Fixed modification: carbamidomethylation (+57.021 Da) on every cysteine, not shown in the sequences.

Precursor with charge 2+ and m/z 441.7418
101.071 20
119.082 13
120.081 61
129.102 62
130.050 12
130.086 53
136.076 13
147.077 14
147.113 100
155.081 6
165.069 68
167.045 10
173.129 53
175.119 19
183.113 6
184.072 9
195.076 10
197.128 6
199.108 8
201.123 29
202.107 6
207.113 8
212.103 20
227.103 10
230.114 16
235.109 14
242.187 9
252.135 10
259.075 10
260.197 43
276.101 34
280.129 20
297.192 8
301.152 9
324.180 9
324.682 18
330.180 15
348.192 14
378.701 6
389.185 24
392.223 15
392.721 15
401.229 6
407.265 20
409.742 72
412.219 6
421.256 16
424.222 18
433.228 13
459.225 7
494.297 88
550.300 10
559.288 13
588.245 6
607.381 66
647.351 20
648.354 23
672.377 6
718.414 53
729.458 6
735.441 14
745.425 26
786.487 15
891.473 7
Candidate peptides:
* M[Oxidation]QISFLK	0.99
PTMs: oxidation on M1; Calculated monoisotopic mass: 881.4681 Da; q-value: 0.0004; Order taken from the database: none
Annotated peaks:
101.071 20 imm(Q)
119.082 13 none
120.081 61 imm(F)
129.102 62 y1-H2O
130.050 12 none
130.086 53 y1-NH3
136.076 13 none
147.077 14 none
147.113 100 y1
155.081 6 none
165.069 68 none
167.045 10 none
173.129 53 IS-CO internal
175.119 19 none
183.113 6 IS-H2O internal
184.072 9 none
195.076 10 none
197.128 6 none
199.108 8 none
201.123 29 IS internal
202.107 6 none
207.113 8 SF-CO internal
212.103 20 b2-CH4SO
227.103 10 none
230.114 16 none
235.109 14 SF internal
242.187 9 y2-H2O
252.135 10 none
259.075 10 b2-NH3
260.197 43 y2
276.101 34 b2
280.129 20 none
297.192 8 none
301.152 9 none
324.180 9 none
324.682 18 none
330.180 15 ISF-H2O internal
348.192 14 ISF internal
378.701 6 none
389.185 24 b3
392.223 15 none
392.721 15 none
401.229 6 none
407.265 20 y3
409.742 72 p-CH4SO++
412.219 6 b4-CH4SO
421.256 16 none
424.222 18 none
433.228 13 p-NH3++
459.225 7 none
494.297 88 y4
550.300 10 none
559.288 13 b5-CH4SO
588.245 6 none
607.381 66 y5
647.351 20 none
648.354 23 none
672.377 6 none
718.414 53 y6-NH3
729.458 6 none
735.441 14 y6
745.425 26 none
786.487 15 none
891.473 7 none

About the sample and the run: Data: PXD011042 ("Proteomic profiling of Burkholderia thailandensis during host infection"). Organisms in this study: Homo sapiens and Burkholderia thailandensis. Conditions of this sample: extract: total lysate (input); fraction: gel band 10. The peptides result from digestion with trypsin. The instrument used was Q Exactive.